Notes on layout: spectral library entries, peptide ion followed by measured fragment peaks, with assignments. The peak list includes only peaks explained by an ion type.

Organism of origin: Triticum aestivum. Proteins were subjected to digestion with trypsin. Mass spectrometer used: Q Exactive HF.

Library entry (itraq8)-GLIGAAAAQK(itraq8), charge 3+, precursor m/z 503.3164
101.071 10 Imm-Q
129.065 6 int GA
143.081 11 int AA
200.103 13 int AQ
290.189 4 y2(2+)
305.210 27 cleaved tag
362.230 27 b1
447.319 21 a2
451.314 68 y1
475.315 68 b2
560.405 5 a3
561.362 9 y2-H2O
562.345 34 y2-NH3
579.373 22 y2
588.398 27 b3
645.419 100 b4
650.409 29 y3
688.461 11 a5
716.456 80 b5
721.446 12 y4
759.498 5 a6
787.493 48 b6
792.483 5 y5
858.530 18 b7
Confidence: 0.99